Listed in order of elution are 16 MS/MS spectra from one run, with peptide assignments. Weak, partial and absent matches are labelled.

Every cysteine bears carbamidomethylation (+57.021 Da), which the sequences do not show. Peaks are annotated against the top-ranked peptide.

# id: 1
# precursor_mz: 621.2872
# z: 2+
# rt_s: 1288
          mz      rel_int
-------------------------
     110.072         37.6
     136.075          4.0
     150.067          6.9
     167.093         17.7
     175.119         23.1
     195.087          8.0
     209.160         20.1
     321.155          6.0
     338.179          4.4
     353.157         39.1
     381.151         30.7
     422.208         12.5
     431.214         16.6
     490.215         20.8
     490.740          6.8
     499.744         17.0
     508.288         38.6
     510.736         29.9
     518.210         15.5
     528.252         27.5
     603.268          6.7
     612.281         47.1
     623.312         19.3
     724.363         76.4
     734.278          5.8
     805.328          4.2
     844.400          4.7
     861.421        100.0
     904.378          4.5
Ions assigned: 175.119 = y(1); 338.179 = y(2); 508.288 = y(4); 623.312 = y(5); 724.363 = y(6); 861.421 = y(7); 431.214 = y(7)^2+; 499.744 = y(8)^2+; 528.252 = y(9)^2+; 381.151 = b(4); 518.210 = b(5); 734.278 = b(7); 805.328 = b(8); 904.378 = b(9); 321.155 = y(2)-NH3; 844.400 = y(7)-NH3; 422.208 = y(7)-H2O^2+; 490.740 = y(8)-H2O^2+; 353.157 = a(4); 490.215 = a(5); 612.281 = prec-H2O^2+; 167.093 = int. GH-CO; 195.087 = int. GH; 110.072 = H immonium; 136.075 = Y immonium
Rank 1: GEGHHTDAVYR
Match confidence: 0.99
Calculated monoisotopic mass: 1240.5585 Da
Residues whose order the peaks leave open: G1-E2

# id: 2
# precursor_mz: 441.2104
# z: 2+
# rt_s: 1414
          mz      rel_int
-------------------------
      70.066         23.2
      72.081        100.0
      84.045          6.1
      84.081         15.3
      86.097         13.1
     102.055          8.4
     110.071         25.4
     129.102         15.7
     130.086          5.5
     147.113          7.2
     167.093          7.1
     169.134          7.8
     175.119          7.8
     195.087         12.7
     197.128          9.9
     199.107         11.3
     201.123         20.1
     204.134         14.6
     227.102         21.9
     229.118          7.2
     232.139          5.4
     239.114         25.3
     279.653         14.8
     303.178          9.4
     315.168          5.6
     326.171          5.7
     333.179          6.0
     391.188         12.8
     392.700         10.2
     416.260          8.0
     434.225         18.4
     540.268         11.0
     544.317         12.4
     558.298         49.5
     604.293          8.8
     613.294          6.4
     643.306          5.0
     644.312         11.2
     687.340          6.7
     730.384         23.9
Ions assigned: 147.113 = y(1); 204.134 = y(2); 333.179 = y(3); 643.306 = y(5); 239.114 = b(2); 129.102 = y(1)-H2O; 130.086 = y(1)-NH3; 315.168 = y(3)-H2O; 84.045 = E-H2O immonium; 84.081 = K-NH3 immonium; 102.055 = E immonium; 110.071 = H immonium
Rank 1: THFYEGK
Match confidence: 0.99
Calculated monoisotopic mass: 880.4079 Da
Residues whose order the peaks leave open: T1-H2, F3-Y4

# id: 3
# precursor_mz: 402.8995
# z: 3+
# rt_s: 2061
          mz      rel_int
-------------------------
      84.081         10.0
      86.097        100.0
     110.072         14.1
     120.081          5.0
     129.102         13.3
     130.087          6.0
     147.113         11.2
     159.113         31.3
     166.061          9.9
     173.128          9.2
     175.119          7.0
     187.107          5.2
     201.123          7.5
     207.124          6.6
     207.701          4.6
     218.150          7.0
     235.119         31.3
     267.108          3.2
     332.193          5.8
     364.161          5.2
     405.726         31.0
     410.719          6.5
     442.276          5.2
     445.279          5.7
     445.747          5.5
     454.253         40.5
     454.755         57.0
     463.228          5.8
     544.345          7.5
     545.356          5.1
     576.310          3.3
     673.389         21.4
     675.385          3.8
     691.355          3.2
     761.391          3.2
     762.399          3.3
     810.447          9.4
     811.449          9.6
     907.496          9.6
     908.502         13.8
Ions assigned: 147.113 = y(1); 218.150 = y(2); 332.193 = y(3); 445.279 = y(4); 544.345 = y(5); 673.389 = y(6); 810.447 = y(7); 405.726 = y(7)^2+; 907.496 = y(8); 454.253 = y(8)^2+; 201.123 = b(2); 129.102 = y(1)-H2O; 130.087 = y(1)-NH3; 173.128 = a(2); 159.113 = int. SV-CO; 187.107 = int. SV; 207.124 = int. PH-CO; 235.119 = int. PH; 267.108 = int. HE; 364.161 = int. PHE; 463.228 = int. VPHE; 576.310 = int. PHEVL; 84.081 = K-NH3 immonium; 86.097 = L/I immonium; 110.072 = H immonium; 811.449 = y(7) iso1
Rank 1: LSVPHEVLNAK
Match confidence: 0.99
Calculated monoisotopic mass: 1205.6768 Da
Residues whose order the peaks leave open: L1-S2

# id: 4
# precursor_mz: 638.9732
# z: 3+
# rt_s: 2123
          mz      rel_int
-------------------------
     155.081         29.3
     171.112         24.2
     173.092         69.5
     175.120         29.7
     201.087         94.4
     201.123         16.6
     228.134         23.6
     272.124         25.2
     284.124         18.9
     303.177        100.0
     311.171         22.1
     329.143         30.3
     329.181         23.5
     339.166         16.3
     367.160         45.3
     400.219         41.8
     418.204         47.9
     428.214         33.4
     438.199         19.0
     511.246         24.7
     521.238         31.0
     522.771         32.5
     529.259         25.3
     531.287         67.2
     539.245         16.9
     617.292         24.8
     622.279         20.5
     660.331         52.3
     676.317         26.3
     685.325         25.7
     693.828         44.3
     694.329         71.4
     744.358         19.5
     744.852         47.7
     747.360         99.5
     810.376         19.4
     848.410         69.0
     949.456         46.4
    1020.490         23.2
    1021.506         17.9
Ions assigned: 175.120 = y(1); 303.177 = y(3); 418.204 = y(4); 531.287 = y(5); 660.331 = y(6); 747.360 = y(7); 848.410 = y(8); 949.456 = y(9); 1020.490 = y(10); 693.828 = y(14)^2+; 744.358 = y(15)^2+; 201.087 = b(2); 272.124 = b(3); 329.143 = b(4); 428.214 = b(5); 529.259 = b(6); 511.246 = b(6)-H2O; 173.092 = a(2); 400.219 = a(5); 155.081 = int. PG; 201.123 = int. VT; 228.134 = int. AGV; 284.124 = int. PDA; 329.181 = int. AGVT; 367.160 = int. PGPD; 438.199 = int. PGPDA; 539.245 = int. PGPDAT; 694.329 = y(14)^2+ iso1
Rank 1: AEAGVTPGPDATTSELDGAR
Match confidence: 0.99
Calculated monoisotopic mass: 1913.8967 Da
Residues whose order the peaks leave open: A1-E2, P7-D10, G18-A19

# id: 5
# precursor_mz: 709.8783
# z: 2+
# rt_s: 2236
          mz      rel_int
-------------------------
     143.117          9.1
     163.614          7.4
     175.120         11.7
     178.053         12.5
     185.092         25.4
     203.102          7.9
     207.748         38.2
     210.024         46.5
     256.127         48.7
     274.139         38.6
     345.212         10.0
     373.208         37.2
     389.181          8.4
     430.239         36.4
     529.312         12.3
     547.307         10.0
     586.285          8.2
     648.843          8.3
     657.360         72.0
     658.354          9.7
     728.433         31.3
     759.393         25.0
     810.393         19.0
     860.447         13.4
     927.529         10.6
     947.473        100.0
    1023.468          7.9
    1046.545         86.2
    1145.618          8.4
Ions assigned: 175.120 = y(1); 430.239 = y(4); 529.312 = y(5); 658.354 = y(6); 759.393 = y(7); 860.447 = y(8); 947.473 = y(9); 1046.545 = y(10); 1145.618 = y(11); 203.102 = b(2); 274.139 = b(3); 373.208 = b(4); 185.092 = b(2)-H2O; 256.127 = b(3)-H2O; 345.212 = a(4)
Rank 1: TTAVVSTTEVPTGR
Match confidence: 0.99
Calculated monoisotopic mass: 1417.7413 Da
Residues whose order the peaks leave open: P11-G13

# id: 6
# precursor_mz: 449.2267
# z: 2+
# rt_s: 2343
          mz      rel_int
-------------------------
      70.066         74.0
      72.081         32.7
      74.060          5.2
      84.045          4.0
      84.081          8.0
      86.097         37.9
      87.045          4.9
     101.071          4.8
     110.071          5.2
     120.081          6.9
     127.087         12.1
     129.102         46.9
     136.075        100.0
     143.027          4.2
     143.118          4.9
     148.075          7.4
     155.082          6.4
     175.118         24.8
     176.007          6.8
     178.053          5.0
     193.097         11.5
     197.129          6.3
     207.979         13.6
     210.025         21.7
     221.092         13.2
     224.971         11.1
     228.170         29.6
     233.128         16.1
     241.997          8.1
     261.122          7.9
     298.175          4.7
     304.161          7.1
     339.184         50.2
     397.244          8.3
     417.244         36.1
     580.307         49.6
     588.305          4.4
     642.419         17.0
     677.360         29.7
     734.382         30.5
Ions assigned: 175.118 = y(1); 304.161 = y(2); 417.244 = y(3); 580.307 = y(4); 677.360 = y(5); 339.184 = y(5)^2+; 734.382 = y(6); 221.092 = b(2); 193.097 = a(2); 127.087 = int. GP-CO; 155.082 = int. GP; 233.128 = int. PY-CO; 261.122 = int. PY; 70.066 = P immonium; 84.045 = E-H2O immonium; 86.097 = L/I immonium; 136.075 = Y immonium
Rank 1: YGPYLER
Match confidence: 0.99
Calculated monoisotopic mass: 896.4392 Da
Residues whose order the peaks leave open: none

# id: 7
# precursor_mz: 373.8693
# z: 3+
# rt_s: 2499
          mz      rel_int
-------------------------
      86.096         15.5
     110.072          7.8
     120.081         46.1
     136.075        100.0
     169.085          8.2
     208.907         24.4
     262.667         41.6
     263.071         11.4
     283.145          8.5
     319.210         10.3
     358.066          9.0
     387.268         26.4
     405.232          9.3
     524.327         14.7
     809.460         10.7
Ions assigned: 387.268 = y(3); 524.327 = y(4); 262.667 = y(4)^2+; 319.210 = y(5)^2+; 809.460 = y(7); 405.232 = y(7)^2+; 283.145 = a(2); 86.096 = L/I immonium; 110.072 = H immonium; 120.081 = F immonium; 136.075 = Y immonium
Rank 1: YFGDLHVLR
Match confidence: 0.99
Calculated monoisotopic mass: 1118.5873 Da
Residues whose order the peaks leave open: Y1-F2, G3-D4, V7-R9

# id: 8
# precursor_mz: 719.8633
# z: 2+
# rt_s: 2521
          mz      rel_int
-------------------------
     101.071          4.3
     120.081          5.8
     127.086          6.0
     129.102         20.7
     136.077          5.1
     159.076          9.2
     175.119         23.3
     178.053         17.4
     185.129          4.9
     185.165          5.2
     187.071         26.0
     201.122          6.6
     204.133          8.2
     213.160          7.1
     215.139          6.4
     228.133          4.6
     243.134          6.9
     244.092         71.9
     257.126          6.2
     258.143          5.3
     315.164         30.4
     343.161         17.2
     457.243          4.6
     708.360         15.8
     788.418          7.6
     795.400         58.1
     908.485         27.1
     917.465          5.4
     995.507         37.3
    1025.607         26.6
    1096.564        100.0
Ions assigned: 175.119 = y(1); 708.360 = y(5); 795.400 = y(6); 908.485 = y(7); 995.507 = y(8); 1096.564 = y(9); 187.071 = b(2); 244.092 = b(3); 343.161 = b(4); 159.076 = a(2); 315.164 = a(4); 201.122 = int. VT; 215.139 = int. EL-CO; 228.133 = int. AGV; 243.134 = int. EL; 258.143 = int. GVT; 101.071 = Q immonium; 136.077 = Y immonium
Rank 1: DAGVTSLSYELQR
Match confidence: 0.99
Calculated monoisotopic mass: 1437.7100 Da
Residues whose order the peaks leave open: D1-A2, Y9-Q12

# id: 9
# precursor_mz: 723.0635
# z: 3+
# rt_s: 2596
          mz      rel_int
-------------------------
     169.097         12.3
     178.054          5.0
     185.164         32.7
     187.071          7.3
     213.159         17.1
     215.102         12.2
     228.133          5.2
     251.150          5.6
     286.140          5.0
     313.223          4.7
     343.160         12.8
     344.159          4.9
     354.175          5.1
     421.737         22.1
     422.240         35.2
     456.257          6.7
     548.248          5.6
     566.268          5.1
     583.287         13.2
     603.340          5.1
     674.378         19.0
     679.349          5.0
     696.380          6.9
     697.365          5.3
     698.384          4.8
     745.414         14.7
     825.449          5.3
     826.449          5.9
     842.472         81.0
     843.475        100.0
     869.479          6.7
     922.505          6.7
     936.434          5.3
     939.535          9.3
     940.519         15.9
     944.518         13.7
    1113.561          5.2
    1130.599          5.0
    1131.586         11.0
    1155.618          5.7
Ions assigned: 603.340 = y(5); 674.378 = y(6); 745.414 = y(7); 842.472 = y(8); 421.737 = y(8)^2+; 213.159 = b(2); 939.535 = b(11); 825.449 = y(8)-NH3; 922.505 = b(11)-NH3; 185.164 = a(2); 228.133 = int. VGA; 286.140 = int. AVD; 343.160 = int. GAVD; 354.175 = int. PAAN
Rank 1: LVGANLGSVGAVDATPAANTQIK
Match confidence: 0.90
Calculated monoisotopic mass: 2166.1644 Da
Residues whose order the peaks leave open: L1-V2, G3-A11, V12-T15, N19-K23

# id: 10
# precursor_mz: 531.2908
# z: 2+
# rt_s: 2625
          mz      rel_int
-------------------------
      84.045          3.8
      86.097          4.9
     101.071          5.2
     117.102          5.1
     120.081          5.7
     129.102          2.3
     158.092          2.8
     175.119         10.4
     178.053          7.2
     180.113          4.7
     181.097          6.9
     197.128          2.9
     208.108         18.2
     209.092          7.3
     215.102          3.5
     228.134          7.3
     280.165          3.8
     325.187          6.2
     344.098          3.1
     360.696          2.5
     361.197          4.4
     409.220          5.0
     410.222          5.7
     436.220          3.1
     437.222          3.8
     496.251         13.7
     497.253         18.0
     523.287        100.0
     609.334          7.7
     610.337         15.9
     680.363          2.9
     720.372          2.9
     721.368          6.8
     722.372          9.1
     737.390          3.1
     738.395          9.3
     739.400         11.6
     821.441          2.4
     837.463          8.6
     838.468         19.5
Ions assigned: 175.119 = y(1); 409.220 = y(3); 496.251 = y(4); 609.334 = y(5); 737.390 = y(6); 325.187 = b(3); 158.092 = y(1)-NH3; 720.372 = y(6)-NH3; 410.222 = y(7)-NH3^2+; 208.108 = b(2)-H2O; 209.092 = b(2)-NH3; 436.220 = b(4)-NH3; 101.071 = a(1); 84.045 = Q-NH3 immonium; 86.097 = L/I immonium; 120.081 = F immonium
Rank 1: QPVQLSSFR
Match confidence: 0.99
Calculated monoisotopic mass: 1060.5665 Da
Residues whose order the peaks leave open: Q1-V3, S7-F8

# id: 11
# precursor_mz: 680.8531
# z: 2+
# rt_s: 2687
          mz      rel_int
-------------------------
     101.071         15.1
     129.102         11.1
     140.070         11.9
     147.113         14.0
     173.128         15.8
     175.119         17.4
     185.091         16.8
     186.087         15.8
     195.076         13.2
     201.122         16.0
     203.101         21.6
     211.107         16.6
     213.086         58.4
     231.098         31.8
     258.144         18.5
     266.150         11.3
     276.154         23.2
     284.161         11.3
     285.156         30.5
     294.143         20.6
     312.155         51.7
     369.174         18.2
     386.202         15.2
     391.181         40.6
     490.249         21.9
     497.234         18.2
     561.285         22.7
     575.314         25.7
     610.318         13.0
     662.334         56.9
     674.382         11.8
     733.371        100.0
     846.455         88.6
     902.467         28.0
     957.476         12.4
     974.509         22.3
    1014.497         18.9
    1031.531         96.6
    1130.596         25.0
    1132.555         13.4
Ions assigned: 147.113 = y(1); 276.154 = y(2); 391.181 = y(3); 490.249 = y(4); 561.285 = y(5); 662.334 = y(6); 733.371 = y(7); 846.455 = y(8); 974.509 = y(9); 1031.531 = y(10); 1130.596 = y(11); 231.098 = b(2); 129.102 = y(1)-H2O; 258.144 = y(2)-H2O; 957.476 = y(9)-NH3; 1014.497 = y(10)-NH3; 213.086 = b(2)-H2O; 312.155 = b(3)-H2O; 369.174 = b(4)-H2O; 497.234 = b(5)-H2O; 610.318 = b(6)-H2O; 203.101 = a(2); 173.128 = int. TV-CO; 186.087 = int. GQ; 201.122 = int. TV; 285.156 = int. VGQ; 386.202 = int. TVGQ; 101.071 = Q immonium
Rank 1: ETVGQLATAVDEK
Match confidence: 0.99
Calculated monoisotopic mass: 1359.6882 Da
Residues whose order the peaks leave open: E1-T2

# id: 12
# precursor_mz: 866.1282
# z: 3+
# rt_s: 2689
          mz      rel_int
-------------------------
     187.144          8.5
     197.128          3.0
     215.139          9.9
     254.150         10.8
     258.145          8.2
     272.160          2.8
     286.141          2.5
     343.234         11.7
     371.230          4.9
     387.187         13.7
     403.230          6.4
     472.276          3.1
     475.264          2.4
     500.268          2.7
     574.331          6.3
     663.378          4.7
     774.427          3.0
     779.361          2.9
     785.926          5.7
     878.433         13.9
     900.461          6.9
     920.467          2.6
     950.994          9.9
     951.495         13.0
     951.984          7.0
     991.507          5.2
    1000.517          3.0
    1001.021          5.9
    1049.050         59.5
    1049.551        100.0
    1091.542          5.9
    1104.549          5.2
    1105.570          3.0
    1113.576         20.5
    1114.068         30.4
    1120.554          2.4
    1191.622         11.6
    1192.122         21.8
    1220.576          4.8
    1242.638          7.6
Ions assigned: 475.264 = y(5); 574.331 = y(6); 785.926 = y(15)^2+; 900.461 = y(18)^2+; 950.994 = y(19)^2+; 1000.517 = y(20)^2+; 1049.050 = y(21)^2+; 1113.576 = y(22)^2+; 1191.622 = y(24)^2+; 215.139 = b(2); 272.160 = b(3); 371.230 = b(4); 500.268 = b(5); 991.507 = y(20)-H2O^2+; 1104.549 = y(22)-H2O^2+; 197.128 = b(2)-H2O; 254.150 = b(3)-H2O; 187.144 = a(2); 343.234 = a(4); 472.276 = a(5); 258.145 = int. TGV; 286.141 = int. GVE; 387.187 = int. TGVE; 951.495 = y(19)^2+ iso1; 1001.021 = y(20)^2+ iso1; 1049.551 = y(21)^2+ iso1; 1114.068 = y(22)^2+ iso1; 1192.122 = y(24)^2+ iso1
Rank 1: ITGVEPVTGGDRPELTEASIVVSGGR
Match confidence: 0.90
Calculated monoisotopic mass: 2595.3504 Da
Residues whose order the peaks leave open: I1-T2, G9-D11, R12-I20, V22-R26

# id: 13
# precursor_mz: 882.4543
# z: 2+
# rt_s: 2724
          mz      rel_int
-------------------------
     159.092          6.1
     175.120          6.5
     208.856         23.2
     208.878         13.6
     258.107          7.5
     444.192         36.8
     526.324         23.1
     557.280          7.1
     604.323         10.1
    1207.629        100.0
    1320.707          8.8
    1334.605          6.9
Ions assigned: 175.120 = y(1); 1207.629 = y(10); 604.323 = y(10)^2+; 1320.707 = y(11); 444.192 = b(4); 557.280 = b(5); 258.107 = int. GAE; 159.092 = W immonium
Rank 1: WGAEIPEKYDLSSLR
Match confidence: 0.60
Not ruled out: none of these [0.40]

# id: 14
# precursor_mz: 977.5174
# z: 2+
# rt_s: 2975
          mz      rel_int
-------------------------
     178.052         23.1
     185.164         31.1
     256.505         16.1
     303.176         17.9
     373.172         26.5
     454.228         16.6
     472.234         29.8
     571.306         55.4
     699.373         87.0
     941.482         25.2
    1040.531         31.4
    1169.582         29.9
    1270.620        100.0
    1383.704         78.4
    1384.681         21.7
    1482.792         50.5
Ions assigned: 303.176 = y(3); 699.373 = y(7); 941.482 = y(9); 1040.531 = y(10); 1169.582 = y(11); 1270.620 = y(12); 1383.704 = y(13); 1482.792 = y(14); 373.172 = b(4); 472.234 = b(5); 571.306 = b(6); 454.228 = b(5)-H2O
Rank 1: SGLDVVITEVNQPALDAGR
Match confidence: 0.99
Calculated monoisotopic mass: 1953.0167 Da
Residues whose order the peaks leave open: S1-D4, N11-Q12, P13-D16, A17-R19

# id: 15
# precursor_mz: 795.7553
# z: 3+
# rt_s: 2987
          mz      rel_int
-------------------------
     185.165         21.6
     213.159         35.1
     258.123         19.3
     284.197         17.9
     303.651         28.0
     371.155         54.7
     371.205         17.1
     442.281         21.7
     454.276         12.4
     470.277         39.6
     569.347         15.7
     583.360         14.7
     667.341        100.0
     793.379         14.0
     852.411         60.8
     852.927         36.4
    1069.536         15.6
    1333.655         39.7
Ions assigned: 454.276 = y(4); 667.341 = y(13)^2+; 852.411 = y(17)^2+; 213.159 = b(2); 284.197 = b(3); 470.277 = b(4); 583.360 = b(5); 185.165 = a(2); 442.281 = a(4); 258.123 = int. AW; 371.155 = int. PSGE; 371.205 = int. AWI
Rank 1: IVAWIVPSGEPPAADELADHVAK
Match confidence: 0.90
Calculated monoisotopic mass: 2384.2376 Da
Residues whose order the peaks leave open: I1-V2, P7-E10, P11-D19, H20-K23

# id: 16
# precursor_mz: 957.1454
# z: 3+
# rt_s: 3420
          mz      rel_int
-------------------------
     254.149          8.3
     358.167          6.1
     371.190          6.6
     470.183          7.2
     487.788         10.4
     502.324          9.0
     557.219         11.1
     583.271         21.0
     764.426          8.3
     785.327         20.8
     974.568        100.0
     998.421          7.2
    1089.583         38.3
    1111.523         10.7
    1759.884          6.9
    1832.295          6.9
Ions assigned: 764.426 = y(6); 974.568 = y(8); 487.788 = y(8)^2+; 1089.583 = y(9); 1111.523 = b(11); 254.149 = b(3)-H2O; 371.190 = int. LEQ; 470.183 = int. PADGE; 557.219 = int. PESEN; 583.271 = int. PADGEI
Rank 1: ASLEQPADGEIPESENLDPLFDTLLR
Match confidence: 0.60
Not ruled out: none of these [0.40]

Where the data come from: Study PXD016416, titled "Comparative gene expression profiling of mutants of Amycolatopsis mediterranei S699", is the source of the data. Sample from Amycolatopsis mediterranei S699. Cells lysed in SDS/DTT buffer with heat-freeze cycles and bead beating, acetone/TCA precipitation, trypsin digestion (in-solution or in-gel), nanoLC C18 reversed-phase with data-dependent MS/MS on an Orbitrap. Protease: trypsin. Which instrument? Q Exactive.